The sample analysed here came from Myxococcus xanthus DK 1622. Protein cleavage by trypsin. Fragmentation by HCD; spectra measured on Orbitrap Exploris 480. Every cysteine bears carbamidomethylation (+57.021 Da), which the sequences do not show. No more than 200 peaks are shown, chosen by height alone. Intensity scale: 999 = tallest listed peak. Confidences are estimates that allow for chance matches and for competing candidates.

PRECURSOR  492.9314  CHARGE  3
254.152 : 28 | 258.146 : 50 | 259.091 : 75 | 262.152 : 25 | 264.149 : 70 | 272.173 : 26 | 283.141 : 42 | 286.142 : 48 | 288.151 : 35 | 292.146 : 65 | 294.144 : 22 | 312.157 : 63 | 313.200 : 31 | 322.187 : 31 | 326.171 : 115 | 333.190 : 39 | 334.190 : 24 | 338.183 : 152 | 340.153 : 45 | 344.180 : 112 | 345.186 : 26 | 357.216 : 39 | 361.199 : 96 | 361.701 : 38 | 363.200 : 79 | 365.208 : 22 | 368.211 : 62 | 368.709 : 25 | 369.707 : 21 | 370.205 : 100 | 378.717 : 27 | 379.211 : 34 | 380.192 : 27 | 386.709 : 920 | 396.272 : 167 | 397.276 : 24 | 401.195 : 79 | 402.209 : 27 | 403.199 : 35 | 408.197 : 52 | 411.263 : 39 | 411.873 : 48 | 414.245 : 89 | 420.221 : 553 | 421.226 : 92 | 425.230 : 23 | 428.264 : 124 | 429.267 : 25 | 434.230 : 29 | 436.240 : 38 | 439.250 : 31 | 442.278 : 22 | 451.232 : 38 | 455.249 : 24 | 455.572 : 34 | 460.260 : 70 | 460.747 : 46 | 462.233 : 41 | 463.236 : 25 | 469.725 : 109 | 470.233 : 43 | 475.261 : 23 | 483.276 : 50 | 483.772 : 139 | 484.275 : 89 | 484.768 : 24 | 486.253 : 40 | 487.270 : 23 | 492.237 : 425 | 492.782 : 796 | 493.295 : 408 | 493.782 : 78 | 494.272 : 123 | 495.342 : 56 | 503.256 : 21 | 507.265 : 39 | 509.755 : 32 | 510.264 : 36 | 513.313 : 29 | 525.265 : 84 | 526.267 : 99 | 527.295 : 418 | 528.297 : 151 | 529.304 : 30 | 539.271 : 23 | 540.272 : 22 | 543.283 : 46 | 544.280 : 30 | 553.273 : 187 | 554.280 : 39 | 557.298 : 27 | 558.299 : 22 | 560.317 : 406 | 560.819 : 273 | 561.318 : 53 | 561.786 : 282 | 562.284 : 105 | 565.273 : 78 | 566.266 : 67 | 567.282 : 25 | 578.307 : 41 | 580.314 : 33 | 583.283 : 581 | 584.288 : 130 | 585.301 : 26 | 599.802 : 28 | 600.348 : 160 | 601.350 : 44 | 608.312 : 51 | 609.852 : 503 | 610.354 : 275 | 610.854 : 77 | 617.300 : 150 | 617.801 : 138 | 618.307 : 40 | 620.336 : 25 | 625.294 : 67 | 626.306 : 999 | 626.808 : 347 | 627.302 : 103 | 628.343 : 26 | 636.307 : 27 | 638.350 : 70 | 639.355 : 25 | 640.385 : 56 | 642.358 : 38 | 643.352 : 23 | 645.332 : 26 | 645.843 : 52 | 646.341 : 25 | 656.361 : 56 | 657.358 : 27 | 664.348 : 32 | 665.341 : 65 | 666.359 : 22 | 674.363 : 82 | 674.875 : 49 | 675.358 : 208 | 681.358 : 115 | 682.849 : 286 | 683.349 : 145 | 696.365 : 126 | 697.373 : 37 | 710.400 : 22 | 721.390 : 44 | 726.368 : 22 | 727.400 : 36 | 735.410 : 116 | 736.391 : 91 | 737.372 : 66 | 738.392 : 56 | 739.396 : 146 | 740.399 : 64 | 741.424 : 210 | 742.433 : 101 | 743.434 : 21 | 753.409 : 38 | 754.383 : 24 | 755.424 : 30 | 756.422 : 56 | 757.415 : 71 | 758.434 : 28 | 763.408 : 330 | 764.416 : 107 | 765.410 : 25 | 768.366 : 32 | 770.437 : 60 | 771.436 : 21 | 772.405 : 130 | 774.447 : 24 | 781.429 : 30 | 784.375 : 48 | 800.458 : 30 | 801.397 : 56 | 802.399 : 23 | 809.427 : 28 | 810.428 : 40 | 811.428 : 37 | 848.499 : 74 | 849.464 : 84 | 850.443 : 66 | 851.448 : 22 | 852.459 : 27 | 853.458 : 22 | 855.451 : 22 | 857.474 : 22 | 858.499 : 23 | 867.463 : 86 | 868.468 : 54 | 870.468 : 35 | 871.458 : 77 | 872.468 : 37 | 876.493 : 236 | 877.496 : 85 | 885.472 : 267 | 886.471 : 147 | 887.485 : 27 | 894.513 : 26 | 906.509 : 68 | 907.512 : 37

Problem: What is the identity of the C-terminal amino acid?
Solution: Arginine, i.e. R.

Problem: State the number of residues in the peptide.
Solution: Peptide length = 13 residues.

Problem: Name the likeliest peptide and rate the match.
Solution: EEVGRPILYGTSR, probability 0.99

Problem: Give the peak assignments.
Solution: b2 at 259.091, y2 at 262.152, y5-H2O 2+ at 283.141, b5 2+ at 286.142, y5 2+ at 292.146, internal VGR at 313.200, b3-H2O at 340.153, y3-H2O at 345.186, y3 at 363.200, y4-H2O at 402.209, y4-NH3 at 403.199, y4 at 420.221, y4 isotope at 421.226, b8-NH3 2+ at 439.250, b5-H2O at 553.273, b5-H2O isotope at 554.280, y10 2+ at 560.317, y10 2+ isotope at 560.819, y10 2+ 2nd isotope at 561.318, y5-H2O at 565.273, y5-NH3 at 566.266, y5 at 583.283, y5 isotope at 584.288, b11-NH3 2+ at 599.802, b11 2+ at 608.312, y11 2+ at 609.852, y11 2+ isotope at 610.354, y11 2+ 2nd isotope at 610.854, y12 2+ at 674.363, y6 at 696.365, y6 isotope at 697.373, b7-H2O at 763.408, b7-H2O isotope at 764.416, b7 at 781.429, b8-H2O at 876.493, b8-H2O isotope at 877.496, b8 at 894.513, y8 at 906.509, y8 isotope at 907.512
Apparently also in the isolation window: DVPPAFQGR (2+), giving b3 at 312.157, y4 at 507.265, y5 at 578.307, y6 at 675.358, y7 at 772.405